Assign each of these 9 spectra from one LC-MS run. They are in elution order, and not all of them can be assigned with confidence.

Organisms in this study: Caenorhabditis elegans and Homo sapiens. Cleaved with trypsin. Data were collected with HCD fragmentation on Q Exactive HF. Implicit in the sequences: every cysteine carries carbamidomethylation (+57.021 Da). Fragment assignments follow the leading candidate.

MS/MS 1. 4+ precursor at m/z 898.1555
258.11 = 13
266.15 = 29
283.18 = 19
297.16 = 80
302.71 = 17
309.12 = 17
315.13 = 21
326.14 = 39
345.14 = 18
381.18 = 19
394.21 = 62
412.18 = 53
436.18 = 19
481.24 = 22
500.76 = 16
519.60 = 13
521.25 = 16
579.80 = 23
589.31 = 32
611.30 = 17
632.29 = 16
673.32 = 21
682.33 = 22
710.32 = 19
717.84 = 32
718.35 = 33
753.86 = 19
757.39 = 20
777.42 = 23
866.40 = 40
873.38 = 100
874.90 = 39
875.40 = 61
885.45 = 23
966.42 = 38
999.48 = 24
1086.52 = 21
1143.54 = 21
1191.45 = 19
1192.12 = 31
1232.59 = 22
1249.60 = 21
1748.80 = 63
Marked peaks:
- y3 +SGY, 326.14
- y9, 966.42
- b5, 589.31
- b7 +PA, 757.39
- b8 +Q, 885.45
- b9 +N, 999.48
- b10 +S, 1086.52
- b11 +Y, 1249.60
- b13^2 +GG, 682.33
- b14^2 +A, 717.84
- b17 +AQD, 1748.80
- b17^2, 874.90
- b23^2, 1143.54
- y4-H2O, 436.18
- b11-NH3, 1232.59
- b13-H2O^2, 673.32
- b17-NH3^2, 866.40
- internal-PPA, 266.15
- internal-PAQ, 297.16
- internal-AQD, 315.13
- internal-QDT, 345.14
- internal-DPPA, 381.18
- internal-PPAQ, 394.21
- internal-AQDP, 412.18
- internal-PPAQS, 481.24
- b14^2 isotope, 718.35
- b17^2 isotope, 875.40
Sequence: TPYRAPAQNSYGGAAQDPPAQSGYGDPAQDTQSGY selected as M+3, probability 90%
Modifications: none | Explained intensity: 70% | Bonds covered: 12 of 34 | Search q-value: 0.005 | Observed mass: 3588.593 Da (M+3 peak)

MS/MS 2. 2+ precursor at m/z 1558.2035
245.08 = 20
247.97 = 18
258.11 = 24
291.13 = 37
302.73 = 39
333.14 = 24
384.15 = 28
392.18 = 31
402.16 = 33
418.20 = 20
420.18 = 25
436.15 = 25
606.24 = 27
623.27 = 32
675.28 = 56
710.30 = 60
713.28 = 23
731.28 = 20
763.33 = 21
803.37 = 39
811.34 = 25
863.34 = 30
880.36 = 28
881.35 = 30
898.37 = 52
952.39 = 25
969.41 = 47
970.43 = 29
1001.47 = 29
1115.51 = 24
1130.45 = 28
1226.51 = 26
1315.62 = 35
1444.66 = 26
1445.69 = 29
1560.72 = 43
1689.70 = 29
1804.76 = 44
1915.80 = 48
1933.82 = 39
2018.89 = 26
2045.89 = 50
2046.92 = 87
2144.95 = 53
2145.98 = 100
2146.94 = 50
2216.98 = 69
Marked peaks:
- y3 +SNA, 291.13
- y4 +T, 392.18
- y7 +GSS, 623.27
- y8 +S, 710.30
- y9 +T, 811.34
- y10 +S, 898.37
- y11 +A, 969.41
- b6, 675.28
- b7 +K, 803.37
- b9 +PT, 1001.47
- b10 +N, 1115.51
- b12 +TV, 1315.62
- b13 +E, 1444.66
- b18, 2045.89
- b19 +V, 2144.95
- y7-NH3, 606.24
- y10-H2O, 880.36
- y10-NH3, 881.35
- y11-NH3, 952.39
- b17-NH3, 1915.80
- internal-ED, 245.08
Sequence: ISTEEDKPTNTVEDEDEIVASTSGSSTSNA selected as M+2, probability 90%
Modifications: none | Explained intensity: 45% | Bonds covered: 14 of 29 | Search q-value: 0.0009 | Observed mass: 3114.392 Da (M+2 peak)

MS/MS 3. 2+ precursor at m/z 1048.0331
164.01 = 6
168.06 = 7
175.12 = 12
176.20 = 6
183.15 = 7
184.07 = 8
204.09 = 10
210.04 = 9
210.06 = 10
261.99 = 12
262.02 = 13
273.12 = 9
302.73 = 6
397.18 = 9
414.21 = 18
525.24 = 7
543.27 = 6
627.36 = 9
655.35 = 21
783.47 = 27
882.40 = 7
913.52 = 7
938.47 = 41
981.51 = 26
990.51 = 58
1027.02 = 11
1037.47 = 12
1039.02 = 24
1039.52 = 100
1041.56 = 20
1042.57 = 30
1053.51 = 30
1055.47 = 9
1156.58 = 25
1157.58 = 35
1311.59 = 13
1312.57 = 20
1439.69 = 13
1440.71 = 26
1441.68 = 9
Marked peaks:
- y7, 783.47
- y9 +EE, 1041.56
- y10 +D, 1156.58
- y13 +PAD, 1439.69
- b4, 414.21
- b6 +QI, 655.35
- b9 +PAD, 938.47
- b10 +D, 1053.51
- b12 +EE, 1311.59
- y2-NH3, 273.12
- b4-NH3, 397.18
- b5-NH3, 525.24
- a6, 627.36
- p-NH3^2, 1039.02
- p-NH3^2 isotope, 1039.52
- y9 isotope, 1042.57
- y10 isotope, 1157.58
Sequence: RGAEQIPADDEEPIIGIRD selected as M+1, probability 90%
Modifications: none | Explained intensity: 59% | Bonds covered: 5 of 18 | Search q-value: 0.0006 | Observed mass: 2094.052 Da (M+1 peak)

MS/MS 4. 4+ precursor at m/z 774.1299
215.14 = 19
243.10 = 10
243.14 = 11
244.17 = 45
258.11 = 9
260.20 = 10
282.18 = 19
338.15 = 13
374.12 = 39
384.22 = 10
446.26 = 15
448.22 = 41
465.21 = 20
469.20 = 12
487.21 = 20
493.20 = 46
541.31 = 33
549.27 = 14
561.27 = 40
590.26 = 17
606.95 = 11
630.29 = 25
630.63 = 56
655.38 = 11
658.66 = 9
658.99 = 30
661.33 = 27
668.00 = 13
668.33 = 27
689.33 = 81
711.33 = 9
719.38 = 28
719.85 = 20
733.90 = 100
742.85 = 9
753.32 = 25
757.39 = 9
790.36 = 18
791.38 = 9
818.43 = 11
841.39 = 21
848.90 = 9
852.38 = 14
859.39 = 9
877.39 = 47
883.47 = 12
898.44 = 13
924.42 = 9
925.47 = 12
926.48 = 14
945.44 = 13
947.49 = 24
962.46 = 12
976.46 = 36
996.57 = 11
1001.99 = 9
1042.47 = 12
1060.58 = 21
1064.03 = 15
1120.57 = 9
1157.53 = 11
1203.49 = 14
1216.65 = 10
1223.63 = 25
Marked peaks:
- y2 +LK, 260.20
- y4 +GE, 446.26
- y8, 790.36
- y9 +S, 877.39
- y10 +V, 976.46
- y19^2, 1064.03
- y20^2 +I, 1120.57
- b3 +AHE, 338.15
- b7, 753.32
- b8 +V, 852.38
- b14^3, 549.27
- b16^2 +EN(deam), 945.44
- b16^3, 630.63
- b17^2 +L, 1001.99
- b17^3, 668.33
- y9-H2O, 859.39
Sequence: AHESDVNVISWNRHEN(deam)LIVSGGDDGELK selected as M+2, probability 45%; alternatively AHESDVNVISWN(deam)RHENLIVSGGDDGELK selected as M+2, probability 45%
Observed mass: 3092.490 Da (M+2 peak)

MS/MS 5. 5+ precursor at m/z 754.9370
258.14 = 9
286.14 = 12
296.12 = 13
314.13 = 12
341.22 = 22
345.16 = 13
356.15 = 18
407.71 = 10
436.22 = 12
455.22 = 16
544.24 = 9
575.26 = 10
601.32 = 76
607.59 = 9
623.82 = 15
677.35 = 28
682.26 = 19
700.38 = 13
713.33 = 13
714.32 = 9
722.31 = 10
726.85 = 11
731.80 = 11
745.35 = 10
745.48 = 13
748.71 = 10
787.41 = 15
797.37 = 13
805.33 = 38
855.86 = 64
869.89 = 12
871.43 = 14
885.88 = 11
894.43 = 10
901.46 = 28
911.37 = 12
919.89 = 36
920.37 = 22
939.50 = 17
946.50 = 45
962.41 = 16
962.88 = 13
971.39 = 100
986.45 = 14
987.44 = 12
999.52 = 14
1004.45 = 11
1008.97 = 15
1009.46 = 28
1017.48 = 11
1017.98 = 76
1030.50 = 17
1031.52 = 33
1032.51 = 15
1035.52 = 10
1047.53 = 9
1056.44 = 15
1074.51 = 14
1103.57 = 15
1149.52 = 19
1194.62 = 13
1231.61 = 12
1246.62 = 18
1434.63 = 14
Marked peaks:
- y7, 677.35
- y8^2 +H, 407.71
- y9 +G, 871.43
- y9^2, 436.22
- y10 +D, 986.45
- y11 +Y, 1149.52
- y11^2, 575.26
- y14^2 +FGV, 726.85
- y8-NH3, 797.37
Sequence: VNQEDAHNCVVDLHTDWHM(ox)FGVYDGHGGTEVSK selected as M+1, probability 45%; alternatively VNQEDAHNCVVDLHTDW(ox)HMFGVYDGHGGTEVSK selected as M+1, probability 10%
Observed mass: 3769.649 Da (M+1 peak)

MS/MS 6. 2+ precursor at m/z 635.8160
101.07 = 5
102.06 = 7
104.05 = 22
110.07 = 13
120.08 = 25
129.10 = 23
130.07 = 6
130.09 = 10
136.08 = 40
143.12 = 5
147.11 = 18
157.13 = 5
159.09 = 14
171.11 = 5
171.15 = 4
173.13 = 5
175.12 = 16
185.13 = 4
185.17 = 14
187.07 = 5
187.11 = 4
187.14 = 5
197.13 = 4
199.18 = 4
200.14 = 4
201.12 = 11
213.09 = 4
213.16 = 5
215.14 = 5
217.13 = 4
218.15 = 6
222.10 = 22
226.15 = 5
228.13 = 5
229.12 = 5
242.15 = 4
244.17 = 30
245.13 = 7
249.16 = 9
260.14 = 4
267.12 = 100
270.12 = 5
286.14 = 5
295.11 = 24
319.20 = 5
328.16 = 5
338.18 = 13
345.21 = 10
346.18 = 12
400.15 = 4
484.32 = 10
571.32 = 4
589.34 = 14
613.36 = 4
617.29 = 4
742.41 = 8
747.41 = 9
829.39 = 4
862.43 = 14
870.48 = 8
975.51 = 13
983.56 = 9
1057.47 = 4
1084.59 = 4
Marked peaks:
- y1 +K, 147.11
- y2 +P, 244.17
- y3 +T, 345.21
- y5 +PF, 589.34
- y7 +GT, 747.41
- y8 +D, 862.43
- y9 +L, 975.51
- b2 +MY, 295.11
- y1-H2O, 129.10
- y1-NH3, 130.09
- y2-H2O, 226.15
- y5-H2O, 571.32
- a2, 267.12
- internal-LD-CO, 201.12
- internal-PF-CO, 217.13
- internal-LD, 229.12
- internal-PF, 245.13
- internal-LDG, 286.14
- internal-TPF-H2O, 328.16
- internal-TPF, 346.18
- imm M, 104.05
- imm F, 120.08
- imm Y, 136.08
Sequence: MYLDGTPFTPK selected as M+1, probability 99%
Modifications: none | Explained intensity: 60% | Bonds covered: 7 of 10 | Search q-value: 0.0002 | Observed mass: 1269.617 Da (M+1 peak)

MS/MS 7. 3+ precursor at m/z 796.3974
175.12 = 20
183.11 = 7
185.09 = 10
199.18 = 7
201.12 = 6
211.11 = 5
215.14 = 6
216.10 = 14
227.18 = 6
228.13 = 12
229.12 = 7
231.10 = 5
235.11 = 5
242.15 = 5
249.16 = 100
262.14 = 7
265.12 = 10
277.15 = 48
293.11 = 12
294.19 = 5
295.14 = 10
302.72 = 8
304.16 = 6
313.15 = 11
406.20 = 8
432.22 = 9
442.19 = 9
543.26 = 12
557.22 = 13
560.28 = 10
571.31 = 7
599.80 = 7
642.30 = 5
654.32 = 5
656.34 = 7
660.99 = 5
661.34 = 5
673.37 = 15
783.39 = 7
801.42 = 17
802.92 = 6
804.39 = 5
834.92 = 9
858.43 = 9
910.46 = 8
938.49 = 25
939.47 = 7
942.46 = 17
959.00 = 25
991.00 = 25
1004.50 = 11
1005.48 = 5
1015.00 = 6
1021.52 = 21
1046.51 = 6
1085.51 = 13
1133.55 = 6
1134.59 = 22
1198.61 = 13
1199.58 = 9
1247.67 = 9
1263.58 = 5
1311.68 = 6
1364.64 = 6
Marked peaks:
- y1 +R, 175.12
- y2 +E, 304.16
- y3 +Q, 432.22
- y4 +Q, 560.28
- y5 +L, 673.37
- y6 +Q, 801.42
- y7 +H, 938.49
- y8 +M(ox), 1085.51
- y8^2, 543.26
- y9 +L, 1198.61
- y9^2, 599.80
- y10 +L, 1311.68
- y10^2, 656.34
- y13^2 +EDL, 834.92
- y15^2 +SQ, 942.46
- y16^2 +P, 991.00
- y16^3, 660.99
- b2 +IY, 277.15
- b3 +E, 406.20
- y8-CH4SO, 1021.52
- y13-CH4SO^2, 802.92
- y15-CH4SO^2, 910.46
- y17-H2O^2, 1046.51
- a2, 249.16
- internal-PS, 185.09
- internal-LL-CO, 199.18
- internal-DL-CO, 201.12
- internal-SQ, 216.10
- internal-LL, 227.18
- internal-DL, 229.12
- internal-QL, 242.15
- internal-YE-CO, 265.12
- internal-YE, 293.11
- internal-PSQ-H2O, 295.14
- internal-PSQ, 313.15
- internal-EPSQ, 442.19
- internal-PSQED, 557.22
Sequence: IYEPSQEDLLLM(ox)HQLQQER selected as M+1, probability 99%
Modifications: oxidation on M12 | Explained intensity: 71% | Bonds covered: 14 of 18 | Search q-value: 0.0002 | Observed mass: 2386.170 Da (M+1 peak)

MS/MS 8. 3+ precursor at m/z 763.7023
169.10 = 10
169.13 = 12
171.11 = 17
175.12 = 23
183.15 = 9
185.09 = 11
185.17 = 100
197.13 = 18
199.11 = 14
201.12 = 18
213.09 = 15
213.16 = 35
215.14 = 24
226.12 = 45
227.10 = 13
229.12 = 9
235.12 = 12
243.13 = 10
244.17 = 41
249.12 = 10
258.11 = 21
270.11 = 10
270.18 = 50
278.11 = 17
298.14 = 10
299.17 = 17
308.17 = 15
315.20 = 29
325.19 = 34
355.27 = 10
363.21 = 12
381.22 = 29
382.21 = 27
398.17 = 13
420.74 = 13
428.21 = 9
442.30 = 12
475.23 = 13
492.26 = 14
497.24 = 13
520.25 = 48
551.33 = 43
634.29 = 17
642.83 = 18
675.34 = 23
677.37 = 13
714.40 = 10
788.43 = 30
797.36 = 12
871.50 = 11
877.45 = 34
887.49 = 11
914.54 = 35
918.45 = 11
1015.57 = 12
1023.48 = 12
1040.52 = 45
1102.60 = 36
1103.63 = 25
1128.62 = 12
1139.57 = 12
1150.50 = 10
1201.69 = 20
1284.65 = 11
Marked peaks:
- y2 +PK, 244.17
- y3 +H, 381.22
- y5 +GI, 551.33
- y7^2 +PD, 382.21
- y8 +N, 877.45
- y9 +Y, 1040.52
- b2 +VI, 213.16
- b3 +G, 270.18
- y3-H2O, 363.21
- a2, 185.17
- internal-PDG, 270.11
- internal-GIH, 308.17
- internal-PDGIH, 520.25
Sequence: VIGIQ(deam)EYDCAVYNPDGIHPK, probability 70%; alternatively VIGIQEYDCAVYNPDGIHPK selected as M+1, probability 10%
Observed mass: 2288.085 Da

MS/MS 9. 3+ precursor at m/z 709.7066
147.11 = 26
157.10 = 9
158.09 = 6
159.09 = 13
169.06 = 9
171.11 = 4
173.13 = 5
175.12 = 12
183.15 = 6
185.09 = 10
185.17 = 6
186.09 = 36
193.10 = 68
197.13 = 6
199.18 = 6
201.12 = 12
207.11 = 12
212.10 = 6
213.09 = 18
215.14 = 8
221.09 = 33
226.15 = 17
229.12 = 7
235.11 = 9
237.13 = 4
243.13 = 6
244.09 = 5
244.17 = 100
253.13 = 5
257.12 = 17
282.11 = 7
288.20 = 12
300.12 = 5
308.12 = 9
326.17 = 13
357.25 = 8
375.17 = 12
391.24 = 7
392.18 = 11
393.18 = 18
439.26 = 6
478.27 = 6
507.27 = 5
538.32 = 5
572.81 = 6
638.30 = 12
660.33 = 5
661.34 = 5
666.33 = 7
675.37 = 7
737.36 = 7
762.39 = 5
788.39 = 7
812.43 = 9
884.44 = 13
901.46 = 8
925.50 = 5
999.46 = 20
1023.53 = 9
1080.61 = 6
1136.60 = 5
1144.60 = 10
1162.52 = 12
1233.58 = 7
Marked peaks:
- y1 +K, 147.11
- y2 +P, 244.17
- y3 +I, 357.25
- y11, 1144.60
- y11^2, 572.81
- b2 +GY, 221.09
- b3 +S, 308.12
- y2-H2O, 226.15
- a2, 193.10
- internal-SPD-H2O, 282.11
- internal-SPD, 300.12
- internal-PDL, 326.17
- internal-PDLI, 439.26
Sequence: GYSPDLIVHP(ox)GMTANSIIPK selected as M+1, probability 40%; alternatively GYSPDLIVHPGM(ox)TANSIIPK selected as M+1, probability 40%
Observed mass: 2126.098 Da (M+1 peak)